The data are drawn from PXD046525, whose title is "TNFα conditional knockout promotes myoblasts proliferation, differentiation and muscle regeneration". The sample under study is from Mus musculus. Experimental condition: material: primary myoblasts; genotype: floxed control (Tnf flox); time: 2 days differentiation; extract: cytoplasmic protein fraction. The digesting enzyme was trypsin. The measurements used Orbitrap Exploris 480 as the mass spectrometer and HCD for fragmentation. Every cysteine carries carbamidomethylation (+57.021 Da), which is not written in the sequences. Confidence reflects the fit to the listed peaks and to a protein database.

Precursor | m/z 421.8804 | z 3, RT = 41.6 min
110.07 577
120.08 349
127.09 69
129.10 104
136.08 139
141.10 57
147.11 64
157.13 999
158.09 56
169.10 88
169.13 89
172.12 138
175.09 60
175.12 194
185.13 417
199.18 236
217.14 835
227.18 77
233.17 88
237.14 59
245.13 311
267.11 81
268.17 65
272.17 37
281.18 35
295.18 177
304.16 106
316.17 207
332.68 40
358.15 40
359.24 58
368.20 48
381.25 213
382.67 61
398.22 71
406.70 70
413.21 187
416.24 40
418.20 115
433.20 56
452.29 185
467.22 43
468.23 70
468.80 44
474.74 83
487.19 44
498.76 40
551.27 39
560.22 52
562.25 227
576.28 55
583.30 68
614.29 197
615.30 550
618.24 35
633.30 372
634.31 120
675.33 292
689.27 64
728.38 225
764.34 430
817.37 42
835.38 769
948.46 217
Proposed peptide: ALMLAMGYHEK, secure, 99%
Mods: none
Calculated monoisotopic mass: 1262.6152 Da
Precursor error: +3.3 ppm
Share of listed intensity explained: 56%
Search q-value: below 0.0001
Protein match: NEDD8 ultimate buster 1 (Nub1, P54729)
Position in protein: 232-242
Protein's organism: Mus musculus
Precursor neutral mass: 1262.619 Da
Residues whose order the peaks leave open: A1-L2, G7-Y8, H9-E10
Peak assignments: 110.07 imm H, 129.10 y1-H2O, 136.08 imm Y, 147.11 y1, 157.13 a2, 185.13 b2, 217.14 int. LM-CO, 245.13 int. LM, 267.11 int. HE, 316.17 b3, 358.15 int. GYH, 382.67 y6^2, 413.21 y3, 418.20 y7^2, 474.74 y8^2, 487.19 int. GYHE, 633.30 y5, 764.34 y6, 817.37 y7-H2O, 835.38 y7, 948.46 y8